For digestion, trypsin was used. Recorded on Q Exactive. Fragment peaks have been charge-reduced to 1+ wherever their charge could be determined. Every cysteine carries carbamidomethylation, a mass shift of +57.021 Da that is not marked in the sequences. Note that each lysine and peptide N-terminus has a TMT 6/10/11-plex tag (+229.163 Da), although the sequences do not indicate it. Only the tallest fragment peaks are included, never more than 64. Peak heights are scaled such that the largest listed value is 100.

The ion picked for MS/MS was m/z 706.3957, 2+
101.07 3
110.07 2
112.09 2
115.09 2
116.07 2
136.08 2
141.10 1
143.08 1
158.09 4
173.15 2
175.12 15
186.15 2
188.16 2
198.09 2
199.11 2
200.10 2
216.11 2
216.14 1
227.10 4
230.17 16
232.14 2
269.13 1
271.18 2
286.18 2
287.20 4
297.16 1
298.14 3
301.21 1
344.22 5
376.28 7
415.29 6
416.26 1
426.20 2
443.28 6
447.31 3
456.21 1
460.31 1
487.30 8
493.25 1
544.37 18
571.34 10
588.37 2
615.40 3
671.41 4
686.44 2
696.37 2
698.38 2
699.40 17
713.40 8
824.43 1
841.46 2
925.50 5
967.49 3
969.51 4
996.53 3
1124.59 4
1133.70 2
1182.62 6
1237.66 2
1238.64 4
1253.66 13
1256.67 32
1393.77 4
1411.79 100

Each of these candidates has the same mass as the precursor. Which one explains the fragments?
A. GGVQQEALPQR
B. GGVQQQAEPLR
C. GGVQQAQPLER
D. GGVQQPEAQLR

Select D (GGVQQPEAQLR). Matched b and y ions per candidate: 10 for A, 11 for B, 10 for C and 14 for D.

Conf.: secure
Peak annotations:
175.12	y1
416.26	y3
487.30	y4
713.40	y6
841.46	y7
969.51	y8
287.20	b1
344.22	b2
443.28	b3
571.34	b4
699.40	b5
925.50	b7
996.53	b8
1124.59	b9
158.09	y1-17
271.18	y2-17
696.37	y6-17
824.43	y7-17
415.29	a3
671.41	a5
1411.79	precursor
298.14	int. PEA
426.20	int. QPEA
101.07	imm. Q
112.09	imm. R-17
230.17	intact tag